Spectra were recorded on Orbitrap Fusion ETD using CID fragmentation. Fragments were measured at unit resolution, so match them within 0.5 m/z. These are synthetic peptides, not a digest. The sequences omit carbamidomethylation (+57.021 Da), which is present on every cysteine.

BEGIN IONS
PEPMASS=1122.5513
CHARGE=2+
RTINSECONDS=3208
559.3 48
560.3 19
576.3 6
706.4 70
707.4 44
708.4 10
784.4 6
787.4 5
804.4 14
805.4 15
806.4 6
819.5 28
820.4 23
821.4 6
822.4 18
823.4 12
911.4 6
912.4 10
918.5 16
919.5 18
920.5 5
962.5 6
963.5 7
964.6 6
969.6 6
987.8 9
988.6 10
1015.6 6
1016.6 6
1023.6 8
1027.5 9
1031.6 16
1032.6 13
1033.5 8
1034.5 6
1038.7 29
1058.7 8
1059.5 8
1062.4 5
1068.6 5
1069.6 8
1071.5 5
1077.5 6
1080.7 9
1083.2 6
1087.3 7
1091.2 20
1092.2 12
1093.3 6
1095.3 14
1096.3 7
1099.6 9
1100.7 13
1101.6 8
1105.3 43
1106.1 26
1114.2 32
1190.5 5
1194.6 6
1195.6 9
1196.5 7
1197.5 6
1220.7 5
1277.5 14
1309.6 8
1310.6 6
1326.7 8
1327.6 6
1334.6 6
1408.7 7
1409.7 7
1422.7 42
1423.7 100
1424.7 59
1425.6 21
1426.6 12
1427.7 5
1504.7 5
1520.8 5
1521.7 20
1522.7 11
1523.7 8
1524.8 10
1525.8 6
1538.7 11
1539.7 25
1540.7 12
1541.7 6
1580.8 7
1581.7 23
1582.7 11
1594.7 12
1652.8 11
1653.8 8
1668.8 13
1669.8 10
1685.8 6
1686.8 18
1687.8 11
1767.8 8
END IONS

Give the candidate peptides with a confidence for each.
1. QSYVDAGTPMYLVIFPEGTR 99%

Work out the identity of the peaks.
706.4 (y6); 559.3 (y5); 1422.7 (y12); 819.5 (y7); 1521.7 (b14-NH3); 560.3 (y5 M+1); 919.5 (b9); 822.4 (b8); 1031.6 (y9); 918.5 (y8); 805.4 (b8-NH3); 804.4 (b8-H2O); 1668.8 (b15-NH3); 1032.6 (y9 M+1); 823.4 (b8 M+1); 1522.7 (b14-NH3 M+1); 1538.7 (b14); 1669.8 (b15-NH3 M+1); 1195.6 (b11-H2O); 1058.7 (y19(2+)); 1309.6 (b12-NH3); 1326.7 (b12); 1409.7 (b13-NH3 M+1); 1580.8 (y14); 1408.7 (b13-NH3); 1194.6 (y10); 576.3 (b5-NH3); 1685.8 (b15); 1327.6 (b12 M+1); 1310.6 (b12-NH3 M+1); 806.4 (b8-NH3 M+1); 1520.8 (b14-H2O); 920.5 (b9 M+1)